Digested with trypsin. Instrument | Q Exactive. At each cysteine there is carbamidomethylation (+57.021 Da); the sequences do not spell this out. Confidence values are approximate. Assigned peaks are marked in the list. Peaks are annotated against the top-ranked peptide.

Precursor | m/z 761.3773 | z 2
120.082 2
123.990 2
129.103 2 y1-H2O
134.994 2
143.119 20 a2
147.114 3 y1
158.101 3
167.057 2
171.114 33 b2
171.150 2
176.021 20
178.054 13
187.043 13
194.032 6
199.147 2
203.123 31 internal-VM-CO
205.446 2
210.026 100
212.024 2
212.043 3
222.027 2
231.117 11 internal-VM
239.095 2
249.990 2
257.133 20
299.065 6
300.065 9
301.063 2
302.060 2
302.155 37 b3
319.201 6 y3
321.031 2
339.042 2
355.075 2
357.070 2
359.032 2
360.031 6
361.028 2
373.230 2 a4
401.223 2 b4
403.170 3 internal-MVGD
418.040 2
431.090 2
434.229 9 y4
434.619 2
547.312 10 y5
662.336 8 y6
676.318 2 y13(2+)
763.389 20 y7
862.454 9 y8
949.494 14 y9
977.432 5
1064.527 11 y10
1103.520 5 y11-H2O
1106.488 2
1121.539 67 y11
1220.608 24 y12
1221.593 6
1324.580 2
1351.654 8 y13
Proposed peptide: AVMVGDSVTDIDTAK - 0.99
PTMs: none
Formula: C63H108N16O25S
Theoretical neutral mass: 1520.7392 Da
Mass error: +0.5 ppm
Explained intensity: 57%
Cleavages seen: 12 of 14